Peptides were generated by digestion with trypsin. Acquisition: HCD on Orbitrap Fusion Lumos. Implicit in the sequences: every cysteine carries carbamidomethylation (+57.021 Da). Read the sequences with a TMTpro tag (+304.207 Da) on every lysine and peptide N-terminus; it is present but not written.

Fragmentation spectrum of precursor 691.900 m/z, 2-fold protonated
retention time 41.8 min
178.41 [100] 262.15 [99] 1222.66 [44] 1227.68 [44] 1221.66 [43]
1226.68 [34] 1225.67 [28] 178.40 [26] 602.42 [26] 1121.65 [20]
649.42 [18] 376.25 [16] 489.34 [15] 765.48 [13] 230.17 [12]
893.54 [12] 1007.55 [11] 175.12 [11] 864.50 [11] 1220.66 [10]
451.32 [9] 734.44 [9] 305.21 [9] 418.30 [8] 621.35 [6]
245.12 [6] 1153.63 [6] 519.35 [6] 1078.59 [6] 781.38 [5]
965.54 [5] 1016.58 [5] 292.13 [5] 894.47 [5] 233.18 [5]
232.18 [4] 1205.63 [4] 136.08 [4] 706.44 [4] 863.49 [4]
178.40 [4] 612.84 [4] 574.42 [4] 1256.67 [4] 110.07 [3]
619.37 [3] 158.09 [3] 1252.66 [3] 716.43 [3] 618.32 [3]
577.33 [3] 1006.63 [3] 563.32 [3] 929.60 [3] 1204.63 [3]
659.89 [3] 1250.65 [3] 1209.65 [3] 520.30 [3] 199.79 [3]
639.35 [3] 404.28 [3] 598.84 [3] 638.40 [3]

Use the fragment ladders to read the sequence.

The precursor is at m/z 691.900, its charge is 2+, and its neutral mass is 1381.785 Da.

Starting from water plus a proton (19.018), the y series reads from the C-terminus:
y1 175.12: +156.10 = R
y2 262.15: +87.03 = S
y(n) 618.32: +356.17 = a gap, not read here
y(n) 781.38: +163.06 = Y
y(n) 894.47: +113.09 = L/I
y(n) 1007.55: +113.08 = L/I
Difference between MH+ and the last y ion: 375.24 = A with the terminal +304.21

From the N-terminus, the b series, with one proton (1.007) as its origin:
b1 376.25: +375.24 = A with the terminal +304.21
b2 489.34: +113.09 = L/I
b3 602.42: +113.08 = L/I
b4 765.48: +163.06 = Y
b5 893.54: +128.06 = Q
b6 1006.63: +113.09 = L/I
b7 1121.65: +115.02 = D
What is left from the last b ion to MH+ less water: 243.13 = a gap (could be R + S, in either order)

The matching sequence is ALLYQIDSR, which has a calculated mass of 1381.789 Da. The steps do not tell L from I, so the letters chosen there are not shown by the ladders.

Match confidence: confident
Ions assigned:
- y(1), 175.12
- y(2), 262.15
- y(5), 618.32
- y(6), 781.38
- y(7), 894.47
- y(8), 1007.55
- b(1), 376.25
- b(2), 489.34
- b(3), 602.42
- b(4), 765.48
- b(5), 893.54
- b(6), 1006.63
- b(7), 1121.65
- y(1)-NH3, 158.09
- y(2)-NH3, 245.12
- a(3), 574.42
- immonium Y, 136.08
- tag ion, 305.21